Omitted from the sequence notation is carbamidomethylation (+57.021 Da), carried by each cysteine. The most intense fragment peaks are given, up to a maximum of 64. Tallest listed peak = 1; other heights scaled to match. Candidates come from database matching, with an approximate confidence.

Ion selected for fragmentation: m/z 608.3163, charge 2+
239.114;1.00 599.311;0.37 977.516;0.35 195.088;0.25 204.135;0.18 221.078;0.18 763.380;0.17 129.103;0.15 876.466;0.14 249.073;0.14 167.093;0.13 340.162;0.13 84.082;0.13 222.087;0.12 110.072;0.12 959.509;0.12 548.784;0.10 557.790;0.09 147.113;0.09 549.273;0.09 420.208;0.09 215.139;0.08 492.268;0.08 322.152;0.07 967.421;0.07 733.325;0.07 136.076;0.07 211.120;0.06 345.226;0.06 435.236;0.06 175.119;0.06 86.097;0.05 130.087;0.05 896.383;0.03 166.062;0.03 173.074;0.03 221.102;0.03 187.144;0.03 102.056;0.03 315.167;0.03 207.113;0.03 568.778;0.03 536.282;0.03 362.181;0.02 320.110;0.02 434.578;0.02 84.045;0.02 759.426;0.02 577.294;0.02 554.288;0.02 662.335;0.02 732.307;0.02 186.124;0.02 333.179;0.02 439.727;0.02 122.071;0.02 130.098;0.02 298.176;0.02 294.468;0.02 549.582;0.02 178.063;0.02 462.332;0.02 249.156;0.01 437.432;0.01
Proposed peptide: THTITIESEGK
Match probability: 80%
Alternatives: THTITIQ[Deamidated]SEGK (10%)
Measured neutral mass: 1214.618 Da
Assignments for the leading candidate: 239.114 b(2) | 599.311 precursor-H2O++ | 977.516 y(9) | 204.135 y(2) | 763.380 y(7) | 129.103 y(1)-H2O | 876.466 y(8) | 340.162 b(3) | 84.082 K-NH3 immonium | 110.072 H immonium | 959.509 y(9)-H2O | 548.784 y(10)-H2O++ | 557.790 y(10)++ | 147.113 y(1) | 549.273 y(10)-NH3++ | 420.208 y(4) | 215.139 internal-TI | 322.152 b(3)-H2O | 211.120 a(2) | 435.236 b(4)-H2O | 86.097 L/I immonium | 130.087 y(1)-NH3 | 221.102 b(2)-H2O | 187.144 internal-TI-CO | 102.056 E immonium | 315.167 y(3)-H2O | 536.282 b(5)-H2O | 84.045 E-H2O immonium | 554.288 b(5) | 662.335 y(6) | 186.124 y(2)-H2O | 333.179 y(3)

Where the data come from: Sampled organism(s): Homo sapiens. Experimental condition: treatment: SP1 motif DNA; method: label-free. Digestion: trypsin. The method of fragmentation was HCD.